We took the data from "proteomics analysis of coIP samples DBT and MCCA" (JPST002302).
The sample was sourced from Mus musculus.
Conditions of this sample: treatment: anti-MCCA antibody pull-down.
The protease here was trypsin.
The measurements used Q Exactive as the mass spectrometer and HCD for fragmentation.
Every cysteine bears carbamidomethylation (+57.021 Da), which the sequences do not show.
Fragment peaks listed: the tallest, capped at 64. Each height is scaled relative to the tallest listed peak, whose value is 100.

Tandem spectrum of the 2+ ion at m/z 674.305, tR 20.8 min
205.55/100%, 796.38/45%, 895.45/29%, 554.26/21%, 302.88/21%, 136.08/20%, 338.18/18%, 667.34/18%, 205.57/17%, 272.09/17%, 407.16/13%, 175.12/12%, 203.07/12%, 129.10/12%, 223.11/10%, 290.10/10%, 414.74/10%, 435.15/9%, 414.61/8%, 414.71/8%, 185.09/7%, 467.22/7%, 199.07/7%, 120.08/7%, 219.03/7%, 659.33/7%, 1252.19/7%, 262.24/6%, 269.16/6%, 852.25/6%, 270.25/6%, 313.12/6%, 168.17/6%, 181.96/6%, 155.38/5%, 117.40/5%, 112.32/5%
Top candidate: SDSYVELSEYR
Confidence in the match: very strong
Other candidates: -
Theoretical neutral mass: 1346.5990 Da
Share of listed intensity explained: 42%
Cleavages seen: 9 of 10
Protein match: Nuclear cap-binding protein subunit 2 (Ncbp2, Q9CQ49)
Position in protein: 11-21
Precursor neutral mass: 1346.595 Da
Order not shown by the fragments: S1-D2
Annotation: 175.12 -> y1 | 338.18 -> y2 | 467.22 -> y3 | 554.26 -> y4 | 667.34 -> y5 | 796.38 -> y6 | 895.45 -> y7 | 203.07 -> b2 | 290.10 -> b3 | 272.09 -> b3-H2O | 435.15 -> b4-H2O | 136.08 -> imm(Y)